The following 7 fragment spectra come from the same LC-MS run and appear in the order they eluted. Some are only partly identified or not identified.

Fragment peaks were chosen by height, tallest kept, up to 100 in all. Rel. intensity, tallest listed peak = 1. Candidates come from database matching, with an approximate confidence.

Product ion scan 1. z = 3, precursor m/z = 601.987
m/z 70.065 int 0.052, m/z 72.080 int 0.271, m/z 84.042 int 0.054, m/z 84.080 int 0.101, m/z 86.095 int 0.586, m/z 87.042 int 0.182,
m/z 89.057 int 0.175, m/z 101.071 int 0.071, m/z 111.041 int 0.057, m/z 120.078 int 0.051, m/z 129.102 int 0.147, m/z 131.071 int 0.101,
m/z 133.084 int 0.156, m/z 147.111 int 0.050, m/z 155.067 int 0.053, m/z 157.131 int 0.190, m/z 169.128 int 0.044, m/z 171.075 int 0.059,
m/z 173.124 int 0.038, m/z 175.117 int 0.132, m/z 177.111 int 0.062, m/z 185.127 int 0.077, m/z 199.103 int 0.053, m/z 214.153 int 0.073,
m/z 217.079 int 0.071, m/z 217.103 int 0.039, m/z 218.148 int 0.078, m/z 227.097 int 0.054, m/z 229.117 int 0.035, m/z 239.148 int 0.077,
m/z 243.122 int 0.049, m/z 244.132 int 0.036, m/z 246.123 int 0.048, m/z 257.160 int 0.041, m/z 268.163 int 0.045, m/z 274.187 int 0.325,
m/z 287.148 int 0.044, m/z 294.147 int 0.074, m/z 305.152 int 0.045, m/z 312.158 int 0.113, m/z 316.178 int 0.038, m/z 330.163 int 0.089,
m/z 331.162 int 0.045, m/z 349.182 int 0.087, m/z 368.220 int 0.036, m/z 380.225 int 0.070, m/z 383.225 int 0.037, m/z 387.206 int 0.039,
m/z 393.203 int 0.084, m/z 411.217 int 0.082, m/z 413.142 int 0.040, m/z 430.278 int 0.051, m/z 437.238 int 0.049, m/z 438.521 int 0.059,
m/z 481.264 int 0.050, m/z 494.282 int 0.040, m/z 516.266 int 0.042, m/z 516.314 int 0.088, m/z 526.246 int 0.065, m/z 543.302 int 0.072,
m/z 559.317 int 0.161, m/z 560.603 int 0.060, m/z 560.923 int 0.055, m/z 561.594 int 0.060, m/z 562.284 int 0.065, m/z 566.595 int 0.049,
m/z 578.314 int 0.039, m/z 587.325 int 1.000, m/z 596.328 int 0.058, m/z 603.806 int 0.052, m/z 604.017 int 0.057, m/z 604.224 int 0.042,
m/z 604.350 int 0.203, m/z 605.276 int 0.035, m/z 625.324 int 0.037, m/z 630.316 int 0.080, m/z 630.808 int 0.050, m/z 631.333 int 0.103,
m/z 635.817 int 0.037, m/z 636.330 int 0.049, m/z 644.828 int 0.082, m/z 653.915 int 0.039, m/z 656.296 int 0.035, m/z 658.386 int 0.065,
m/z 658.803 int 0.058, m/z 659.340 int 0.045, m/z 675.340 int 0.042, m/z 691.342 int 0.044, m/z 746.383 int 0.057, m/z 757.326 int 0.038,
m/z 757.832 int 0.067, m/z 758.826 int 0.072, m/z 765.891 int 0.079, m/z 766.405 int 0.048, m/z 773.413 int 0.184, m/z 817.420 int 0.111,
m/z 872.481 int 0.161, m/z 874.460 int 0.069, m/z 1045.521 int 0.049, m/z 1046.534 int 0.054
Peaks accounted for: 72.080 -> V immonium | 84.080 -> K-NH3 immonium | 86.095 -> L/I immonium | 175.117 -> y_1 | 257.160 -> y_2-NH3 | 274.187 -> y_2 | 287.148 -> b_2-NH3 | 316.178 -> y_5^2 | 380.225 -> y_6^2 | 494.282 -> y_8^2 | 516.314 -> y_4 | 578.314 -> b_10-H2O^2 | 587.325 -> b_10^2 | 596.328 -> prec-NH3^3 | 631.333 -> y_5 | 635.817 -> b_11-H2O^2 | 636.330 -> b_11-NH3^2 | 644.828 -> b_11^2 | 675.340 -> b_5 | 746.383 -> b_6 | 765.891 -> b_13^2 | 817.420 -> b_7 | 874.460 -> y_7 | 1045.521 -> b_9
ID: FREELAALDKDIEVR
Certainty: confident

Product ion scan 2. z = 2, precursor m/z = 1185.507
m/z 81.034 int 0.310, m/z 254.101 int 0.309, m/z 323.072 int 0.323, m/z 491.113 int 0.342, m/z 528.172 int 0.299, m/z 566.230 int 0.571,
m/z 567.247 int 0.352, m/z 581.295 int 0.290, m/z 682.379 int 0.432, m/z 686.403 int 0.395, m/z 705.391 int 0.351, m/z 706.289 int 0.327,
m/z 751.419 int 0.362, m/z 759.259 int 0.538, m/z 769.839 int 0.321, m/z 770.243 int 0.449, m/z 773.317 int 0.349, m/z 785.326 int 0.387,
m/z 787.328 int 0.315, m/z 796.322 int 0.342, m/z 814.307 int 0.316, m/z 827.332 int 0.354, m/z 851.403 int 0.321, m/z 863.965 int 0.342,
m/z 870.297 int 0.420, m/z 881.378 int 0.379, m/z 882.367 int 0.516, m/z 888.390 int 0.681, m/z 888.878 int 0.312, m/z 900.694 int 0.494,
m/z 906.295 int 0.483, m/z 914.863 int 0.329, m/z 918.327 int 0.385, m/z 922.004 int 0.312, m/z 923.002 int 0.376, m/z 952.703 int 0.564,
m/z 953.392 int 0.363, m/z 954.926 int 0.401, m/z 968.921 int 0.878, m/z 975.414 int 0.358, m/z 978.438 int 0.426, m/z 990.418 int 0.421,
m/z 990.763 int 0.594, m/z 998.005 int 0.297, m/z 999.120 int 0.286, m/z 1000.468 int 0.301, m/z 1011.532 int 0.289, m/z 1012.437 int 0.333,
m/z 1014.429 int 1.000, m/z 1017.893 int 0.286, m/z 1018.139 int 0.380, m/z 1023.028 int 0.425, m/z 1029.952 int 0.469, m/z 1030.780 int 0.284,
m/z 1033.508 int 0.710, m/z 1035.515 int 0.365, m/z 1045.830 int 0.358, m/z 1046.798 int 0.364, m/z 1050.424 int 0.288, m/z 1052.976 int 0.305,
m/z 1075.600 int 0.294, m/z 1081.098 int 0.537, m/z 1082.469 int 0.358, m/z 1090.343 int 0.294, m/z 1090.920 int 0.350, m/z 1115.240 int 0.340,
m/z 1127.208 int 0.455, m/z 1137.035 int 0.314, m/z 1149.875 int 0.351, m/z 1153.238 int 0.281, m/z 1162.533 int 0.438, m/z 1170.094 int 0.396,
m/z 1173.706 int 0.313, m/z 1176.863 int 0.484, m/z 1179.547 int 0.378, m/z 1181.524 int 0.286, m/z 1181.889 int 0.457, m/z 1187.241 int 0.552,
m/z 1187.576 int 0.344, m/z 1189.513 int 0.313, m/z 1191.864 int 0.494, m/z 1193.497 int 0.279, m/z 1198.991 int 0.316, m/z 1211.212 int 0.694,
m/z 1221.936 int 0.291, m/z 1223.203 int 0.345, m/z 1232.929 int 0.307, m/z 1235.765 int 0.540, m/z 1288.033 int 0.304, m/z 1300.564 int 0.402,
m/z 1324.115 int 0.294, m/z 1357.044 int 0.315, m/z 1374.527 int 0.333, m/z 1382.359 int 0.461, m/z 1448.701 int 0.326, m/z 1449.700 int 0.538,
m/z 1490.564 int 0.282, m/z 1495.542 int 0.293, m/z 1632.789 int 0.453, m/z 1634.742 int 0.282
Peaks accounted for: 566.230 -> y_5 | 881.378 -> y_8 | 906.295 -> b_8-NH3 | 1162.533 -> y_10-H2O | 1632.789 -> y_15
ID: C[Carbamidomethyl]C[Carbamidomethyl]STTQGQGPIWLSEVSC[Carbamidomethyl]SGR
Certainty: tentative

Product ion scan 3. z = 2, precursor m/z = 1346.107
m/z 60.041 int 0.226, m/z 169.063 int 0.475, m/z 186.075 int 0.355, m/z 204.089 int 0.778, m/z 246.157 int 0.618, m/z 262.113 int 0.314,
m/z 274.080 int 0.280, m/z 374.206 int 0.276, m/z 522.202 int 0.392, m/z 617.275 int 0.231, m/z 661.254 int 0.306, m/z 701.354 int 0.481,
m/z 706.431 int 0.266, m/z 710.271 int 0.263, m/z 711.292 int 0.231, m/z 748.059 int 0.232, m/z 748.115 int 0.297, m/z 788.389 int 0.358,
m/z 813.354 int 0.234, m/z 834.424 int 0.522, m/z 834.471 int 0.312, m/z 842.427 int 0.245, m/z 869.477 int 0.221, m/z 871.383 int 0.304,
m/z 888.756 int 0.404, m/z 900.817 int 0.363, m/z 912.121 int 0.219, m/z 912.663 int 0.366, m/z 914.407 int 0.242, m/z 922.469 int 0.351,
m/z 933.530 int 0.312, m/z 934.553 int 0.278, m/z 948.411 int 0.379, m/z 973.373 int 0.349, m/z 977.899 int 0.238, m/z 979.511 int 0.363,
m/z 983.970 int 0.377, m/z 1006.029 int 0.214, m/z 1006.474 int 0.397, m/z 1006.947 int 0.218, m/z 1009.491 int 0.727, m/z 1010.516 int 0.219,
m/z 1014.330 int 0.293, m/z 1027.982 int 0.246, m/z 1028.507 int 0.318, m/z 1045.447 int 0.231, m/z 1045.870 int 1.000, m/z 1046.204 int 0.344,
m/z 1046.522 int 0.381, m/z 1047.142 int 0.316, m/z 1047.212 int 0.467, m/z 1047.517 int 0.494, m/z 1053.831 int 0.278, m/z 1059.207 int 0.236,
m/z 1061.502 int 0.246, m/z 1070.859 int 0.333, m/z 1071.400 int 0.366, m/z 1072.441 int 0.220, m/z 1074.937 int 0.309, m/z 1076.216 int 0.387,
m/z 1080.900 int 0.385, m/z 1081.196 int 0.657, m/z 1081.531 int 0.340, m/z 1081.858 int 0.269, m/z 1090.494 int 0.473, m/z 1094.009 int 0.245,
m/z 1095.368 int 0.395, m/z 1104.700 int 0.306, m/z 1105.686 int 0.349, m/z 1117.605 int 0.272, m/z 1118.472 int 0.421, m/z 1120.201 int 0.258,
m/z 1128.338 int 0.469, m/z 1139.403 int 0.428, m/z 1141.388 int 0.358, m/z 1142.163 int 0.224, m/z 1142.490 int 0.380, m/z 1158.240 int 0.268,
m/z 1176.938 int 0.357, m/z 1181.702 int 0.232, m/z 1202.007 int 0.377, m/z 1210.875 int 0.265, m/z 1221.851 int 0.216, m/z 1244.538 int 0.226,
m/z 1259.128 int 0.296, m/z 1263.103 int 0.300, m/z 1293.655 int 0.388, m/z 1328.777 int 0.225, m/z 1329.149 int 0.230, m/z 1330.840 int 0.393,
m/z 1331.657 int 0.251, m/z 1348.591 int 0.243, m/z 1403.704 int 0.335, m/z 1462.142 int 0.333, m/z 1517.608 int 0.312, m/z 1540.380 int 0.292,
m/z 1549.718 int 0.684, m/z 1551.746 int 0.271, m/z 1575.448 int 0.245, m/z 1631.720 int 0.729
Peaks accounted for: 246.157 -> y_2 | 701.354 -> y_6 | 788.389 -> y_7 | 948.411 -> y_8 | 1061.502 -> y_9 | 1142.490 -> b_10 | 1517.608 -> b_13 | 1549.718 -> y_13
ID: YFNTGQTC[Carbamidomethyl]VAPDYILC[Carbamidomethyl]SPETQAR
Certainty: fairly confident

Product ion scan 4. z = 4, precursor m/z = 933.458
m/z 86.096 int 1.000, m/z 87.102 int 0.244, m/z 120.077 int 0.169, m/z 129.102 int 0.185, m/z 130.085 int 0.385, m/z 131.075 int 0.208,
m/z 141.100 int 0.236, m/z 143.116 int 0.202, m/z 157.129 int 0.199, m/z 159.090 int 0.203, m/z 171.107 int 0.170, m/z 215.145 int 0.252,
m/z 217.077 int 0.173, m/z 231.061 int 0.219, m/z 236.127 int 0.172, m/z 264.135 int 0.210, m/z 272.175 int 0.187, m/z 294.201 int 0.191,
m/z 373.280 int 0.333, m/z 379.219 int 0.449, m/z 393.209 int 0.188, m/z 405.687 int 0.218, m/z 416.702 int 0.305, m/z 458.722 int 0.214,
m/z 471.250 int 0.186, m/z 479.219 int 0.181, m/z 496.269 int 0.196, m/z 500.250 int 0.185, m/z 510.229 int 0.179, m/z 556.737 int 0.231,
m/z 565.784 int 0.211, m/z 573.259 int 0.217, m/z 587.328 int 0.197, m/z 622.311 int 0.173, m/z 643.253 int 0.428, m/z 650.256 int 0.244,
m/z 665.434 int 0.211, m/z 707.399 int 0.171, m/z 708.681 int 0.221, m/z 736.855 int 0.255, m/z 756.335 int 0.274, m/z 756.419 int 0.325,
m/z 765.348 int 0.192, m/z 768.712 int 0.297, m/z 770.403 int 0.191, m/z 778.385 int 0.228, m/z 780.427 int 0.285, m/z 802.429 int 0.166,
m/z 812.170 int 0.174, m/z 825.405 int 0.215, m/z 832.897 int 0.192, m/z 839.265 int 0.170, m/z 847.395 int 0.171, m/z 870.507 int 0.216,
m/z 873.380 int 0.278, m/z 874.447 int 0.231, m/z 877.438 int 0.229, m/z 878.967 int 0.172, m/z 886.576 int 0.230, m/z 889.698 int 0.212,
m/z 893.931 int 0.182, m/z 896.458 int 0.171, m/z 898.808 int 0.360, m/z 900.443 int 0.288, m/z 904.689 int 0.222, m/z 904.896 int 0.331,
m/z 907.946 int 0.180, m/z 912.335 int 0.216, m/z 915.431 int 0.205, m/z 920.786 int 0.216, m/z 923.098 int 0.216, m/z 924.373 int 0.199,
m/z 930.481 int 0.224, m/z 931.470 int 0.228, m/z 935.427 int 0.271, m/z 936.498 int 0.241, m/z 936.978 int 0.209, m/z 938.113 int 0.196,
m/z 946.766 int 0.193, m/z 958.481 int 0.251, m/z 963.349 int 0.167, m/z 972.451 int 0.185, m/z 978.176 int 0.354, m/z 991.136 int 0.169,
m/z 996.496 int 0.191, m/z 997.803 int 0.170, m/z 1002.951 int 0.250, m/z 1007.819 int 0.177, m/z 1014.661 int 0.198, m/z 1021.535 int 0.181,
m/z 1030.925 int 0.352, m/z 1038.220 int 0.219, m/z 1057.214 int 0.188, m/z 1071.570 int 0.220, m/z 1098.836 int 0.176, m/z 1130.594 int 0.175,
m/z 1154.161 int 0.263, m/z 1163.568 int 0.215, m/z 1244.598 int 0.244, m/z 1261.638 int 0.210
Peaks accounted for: 86.096 -> L/I immonium | 129.102 -> y_1-H2O | 130.085 -> y_1-NH3 | 500.250 -> b_9-H2O^2 | 565.784 -> b_10^2 | 573.259 -> b_5 | 707.399 -> y_13^2 | 756.419 -> y_7 | 900.443 -> y_17^2 | 930.481 -> y_9 | 1021.535 -> y_19^2 | 1130.594 -> b_10 | 1163.568 -> y_32^3 | 1244.598 -> y_23^2
ID: IEDSQPHIPLIDDTDLEEDAALKQNSSPPTSLNK
Certainty: fairly confident

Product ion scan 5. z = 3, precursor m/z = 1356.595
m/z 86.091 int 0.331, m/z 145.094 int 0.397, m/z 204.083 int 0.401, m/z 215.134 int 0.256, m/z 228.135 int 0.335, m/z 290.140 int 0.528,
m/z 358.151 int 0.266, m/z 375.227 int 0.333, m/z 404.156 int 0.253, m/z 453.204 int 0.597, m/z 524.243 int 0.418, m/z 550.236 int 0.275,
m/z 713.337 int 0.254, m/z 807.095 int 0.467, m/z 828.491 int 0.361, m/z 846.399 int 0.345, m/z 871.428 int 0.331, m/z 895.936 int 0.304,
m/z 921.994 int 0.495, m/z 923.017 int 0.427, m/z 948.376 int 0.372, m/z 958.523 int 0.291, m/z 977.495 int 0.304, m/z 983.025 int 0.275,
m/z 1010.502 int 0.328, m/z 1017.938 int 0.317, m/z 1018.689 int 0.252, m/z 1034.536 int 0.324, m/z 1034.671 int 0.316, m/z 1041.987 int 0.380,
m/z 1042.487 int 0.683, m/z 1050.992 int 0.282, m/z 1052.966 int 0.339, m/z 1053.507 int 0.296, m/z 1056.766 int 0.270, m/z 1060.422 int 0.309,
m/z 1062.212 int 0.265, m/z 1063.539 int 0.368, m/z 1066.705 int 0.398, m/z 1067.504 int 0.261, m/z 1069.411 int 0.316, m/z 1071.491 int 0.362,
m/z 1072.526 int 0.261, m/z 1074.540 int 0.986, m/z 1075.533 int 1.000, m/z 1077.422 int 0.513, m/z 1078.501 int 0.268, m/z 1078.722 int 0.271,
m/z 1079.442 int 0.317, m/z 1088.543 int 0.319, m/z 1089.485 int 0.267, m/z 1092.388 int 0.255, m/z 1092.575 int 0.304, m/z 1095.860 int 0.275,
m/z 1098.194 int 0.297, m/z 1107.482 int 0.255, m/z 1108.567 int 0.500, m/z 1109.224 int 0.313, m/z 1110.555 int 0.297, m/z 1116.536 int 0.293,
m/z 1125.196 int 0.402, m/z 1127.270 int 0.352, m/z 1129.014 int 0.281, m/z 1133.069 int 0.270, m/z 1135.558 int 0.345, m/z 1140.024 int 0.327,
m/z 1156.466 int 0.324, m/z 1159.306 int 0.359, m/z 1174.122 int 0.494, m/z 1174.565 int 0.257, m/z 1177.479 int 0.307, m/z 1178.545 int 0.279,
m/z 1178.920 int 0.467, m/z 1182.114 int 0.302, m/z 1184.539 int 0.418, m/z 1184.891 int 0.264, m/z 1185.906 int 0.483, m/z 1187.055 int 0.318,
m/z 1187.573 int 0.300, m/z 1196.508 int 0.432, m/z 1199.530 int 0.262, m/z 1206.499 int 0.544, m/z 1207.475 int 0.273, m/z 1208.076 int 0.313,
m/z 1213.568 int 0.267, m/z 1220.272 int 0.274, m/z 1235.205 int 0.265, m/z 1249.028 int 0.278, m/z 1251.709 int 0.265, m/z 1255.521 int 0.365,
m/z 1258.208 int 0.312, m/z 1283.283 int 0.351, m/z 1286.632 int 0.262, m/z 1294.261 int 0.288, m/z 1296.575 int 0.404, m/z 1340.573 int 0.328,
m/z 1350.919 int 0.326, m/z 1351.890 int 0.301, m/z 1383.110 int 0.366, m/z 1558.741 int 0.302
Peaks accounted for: 290.140 -> y_2 | 404.156 -> b_3 | 453.204 -> y_3 | 524.243 -> y_4 | 846.399 -> b_7 | 871.428 -> b_15-NH3^2 | 948.376 -> y_7 | 1060.422 -> y_8-NH3 | 1069.411 -> y_17^2 | 1071.491 -> b_9-NH3 | 1077.422 -> y_8 | 1088.543 -> b_9 | 1178.545 -> b_21-NH3^2 | 1187.055 -> b_21^2 | 1255.521 -> y_21^2 | 1350.919 -> prec-NH3^3 | 1558.741 -> b_13
ID: KC[Carbamidomethyl]DLTEVELDNQIVTATQSNLC[Carbamidomethyl]DDDIETC[Carbamidomethyl]YAYDR
Certainty: fairly confident

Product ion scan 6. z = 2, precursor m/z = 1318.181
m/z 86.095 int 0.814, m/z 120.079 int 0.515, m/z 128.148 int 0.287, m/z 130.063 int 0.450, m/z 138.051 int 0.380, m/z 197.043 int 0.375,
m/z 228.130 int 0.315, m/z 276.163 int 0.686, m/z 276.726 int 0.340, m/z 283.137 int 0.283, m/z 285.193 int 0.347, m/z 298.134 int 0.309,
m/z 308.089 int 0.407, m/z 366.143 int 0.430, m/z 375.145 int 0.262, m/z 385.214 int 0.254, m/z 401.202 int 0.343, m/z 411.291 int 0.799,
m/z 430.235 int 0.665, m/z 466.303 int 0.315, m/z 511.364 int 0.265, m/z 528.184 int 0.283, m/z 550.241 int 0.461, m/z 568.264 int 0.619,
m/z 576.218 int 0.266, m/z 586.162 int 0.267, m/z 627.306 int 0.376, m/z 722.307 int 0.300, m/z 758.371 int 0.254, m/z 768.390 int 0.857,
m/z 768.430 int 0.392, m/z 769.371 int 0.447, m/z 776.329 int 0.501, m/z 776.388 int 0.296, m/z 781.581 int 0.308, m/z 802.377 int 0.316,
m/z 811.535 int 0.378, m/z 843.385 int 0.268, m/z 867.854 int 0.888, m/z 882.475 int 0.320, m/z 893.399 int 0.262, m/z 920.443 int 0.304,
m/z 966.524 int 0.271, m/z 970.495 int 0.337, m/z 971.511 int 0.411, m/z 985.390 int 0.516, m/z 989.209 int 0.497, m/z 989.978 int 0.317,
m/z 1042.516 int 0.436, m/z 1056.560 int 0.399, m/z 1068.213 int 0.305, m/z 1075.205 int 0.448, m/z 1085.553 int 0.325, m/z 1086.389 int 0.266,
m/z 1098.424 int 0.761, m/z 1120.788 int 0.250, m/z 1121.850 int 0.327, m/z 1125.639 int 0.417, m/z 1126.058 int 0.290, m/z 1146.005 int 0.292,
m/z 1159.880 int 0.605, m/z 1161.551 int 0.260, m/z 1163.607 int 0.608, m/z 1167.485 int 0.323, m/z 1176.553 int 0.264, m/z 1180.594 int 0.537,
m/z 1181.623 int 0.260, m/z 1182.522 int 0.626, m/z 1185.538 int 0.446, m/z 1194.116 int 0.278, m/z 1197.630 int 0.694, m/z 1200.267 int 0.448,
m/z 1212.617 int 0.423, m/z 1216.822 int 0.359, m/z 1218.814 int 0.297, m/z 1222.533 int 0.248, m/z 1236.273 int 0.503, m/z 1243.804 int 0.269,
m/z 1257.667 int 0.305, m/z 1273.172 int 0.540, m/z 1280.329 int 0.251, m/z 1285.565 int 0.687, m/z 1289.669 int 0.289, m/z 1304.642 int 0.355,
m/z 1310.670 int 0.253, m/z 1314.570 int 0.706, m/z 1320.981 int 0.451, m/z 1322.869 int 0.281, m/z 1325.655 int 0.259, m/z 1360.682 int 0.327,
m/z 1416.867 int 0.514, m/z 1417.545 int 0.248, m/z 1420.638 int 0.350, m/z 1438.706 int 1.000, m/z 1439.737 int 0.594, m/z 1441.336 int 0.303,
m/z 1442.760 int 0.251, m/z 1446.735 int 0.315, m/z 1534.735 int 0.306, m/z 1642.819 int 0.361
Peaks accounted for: 86.095 -> L/I immonium | 276.163 -> y_2 | 568.264 -> y_4 | 768.390 -> y_6 | 776.388 -> y_13^2 | 970.495 -> b_9 | 1176.553 -> y_20^2 | 1180.594 -> b_11-NH3 | 1197.630 -> b_11 | 1212.617 -> y_10 | 1438.706 -> y_12 | 1534.735 -> y_13-NH3
ID: LVALLDC[Carbamidomethyl]GQNLPEPAYLSLYETR
Certainty: fairly confident

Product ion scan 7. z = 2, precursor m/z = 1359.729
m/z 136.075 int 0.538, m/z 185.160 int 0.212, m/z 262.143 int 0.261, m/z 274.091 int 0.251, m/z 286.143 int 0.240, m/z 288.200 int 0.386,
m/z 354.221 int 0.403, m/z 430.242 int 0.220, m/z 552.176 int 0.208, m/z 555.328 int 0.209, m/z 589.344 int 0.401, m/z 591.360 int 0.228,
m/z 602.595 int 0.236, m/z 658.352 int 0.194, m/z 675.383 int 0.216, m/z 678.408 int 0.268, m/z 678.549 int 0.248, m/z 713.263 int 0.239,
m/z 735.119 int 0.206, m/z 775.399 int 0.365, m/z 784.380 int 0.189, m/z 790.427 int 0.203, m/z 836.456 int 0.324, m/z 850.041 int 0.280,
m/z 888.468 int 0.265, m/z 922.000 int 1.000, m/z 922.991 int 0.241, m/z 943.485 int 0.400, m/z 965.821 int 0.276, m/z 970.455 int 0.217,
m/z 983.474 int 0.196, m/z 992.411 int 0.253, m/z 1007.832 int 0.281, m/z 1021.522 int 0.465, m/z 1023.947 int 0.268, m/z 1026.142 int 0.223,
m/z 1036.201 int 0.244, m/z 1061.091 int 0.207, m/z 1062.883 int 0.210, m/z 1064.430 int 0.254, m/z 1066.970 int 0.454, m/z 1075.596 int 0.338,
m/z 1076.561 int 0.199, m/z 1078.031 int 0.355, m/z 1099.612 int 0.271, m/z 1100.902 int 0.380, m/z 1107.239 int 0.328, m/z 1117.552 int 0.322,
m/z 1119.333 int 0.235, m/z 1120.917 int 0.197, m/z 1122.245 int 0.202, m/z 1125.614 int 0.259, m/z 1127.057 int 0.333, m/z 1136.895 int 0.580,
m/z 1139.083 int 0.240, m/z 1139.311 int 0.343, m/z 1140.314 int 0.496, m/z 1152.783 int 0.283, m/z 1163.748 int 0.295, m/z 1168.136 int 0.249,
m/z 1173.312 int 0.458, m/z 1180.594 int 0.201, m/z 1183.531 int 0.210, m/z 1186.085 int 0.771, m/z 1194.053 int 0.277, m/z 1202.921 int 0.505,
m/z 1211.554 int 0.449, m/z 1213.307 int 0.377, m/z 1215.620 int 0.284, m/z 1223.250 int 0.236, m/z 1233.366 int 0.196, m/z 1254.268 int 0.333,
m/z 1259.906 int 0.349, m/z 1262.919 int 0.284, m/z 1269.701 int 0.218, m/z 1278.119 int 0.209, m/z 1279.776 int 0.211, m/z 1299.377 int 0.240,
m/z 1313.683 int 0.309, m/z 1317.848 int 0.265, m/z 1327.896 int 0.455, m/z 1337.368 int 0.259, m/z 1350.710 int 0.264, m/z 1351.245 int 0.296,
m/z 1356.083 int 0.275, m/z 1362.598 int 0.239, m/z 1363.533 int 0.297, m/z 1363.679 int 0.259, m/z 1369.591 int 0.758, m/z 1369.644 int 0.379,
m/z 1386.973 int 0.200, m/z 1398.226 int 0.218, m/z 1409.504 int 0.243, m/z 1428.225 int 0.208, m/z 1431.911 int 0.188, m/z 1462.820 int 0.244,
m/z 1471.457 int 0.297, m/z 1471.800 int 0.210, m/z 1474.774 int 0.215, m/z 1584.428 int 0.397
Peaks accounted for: 136.075 -> Y immonium | 262.143 -> y_2 | 589.344 -> y_5 | 675.383 -> b_6 | 888.468 -> b_8 | 1350.710 -> prec-H2O^2 | 1471.800 -> b_13 | 1474.774 -> y_13
ID: ILGLDYNVINEINEDSTLLTILDK
Certainty: fairly confident

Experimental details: organism=Sus scrofa domesticus. Oviductal flushing EVs isolated by serial ultracentrifugation; in-solution trypsin digestion with ProteaseMax, DTT/IAA; AdvanceBio Peptide Mapping C18 column, 0–40% acetonitrile gradient; Agilent 6550 Q-TOF, positive ESI, auto MS/MS. Conditions of this sample: strain: Large White x Landrace crossbred sows; time: day 6 after onset of estrus or insemination; method: Agilent 6550 Q-TOF, reversed-phase C18, positive ESI, auto MS/MS. Digestion was done with trypsin. The technique used to fragment the peptides was CID.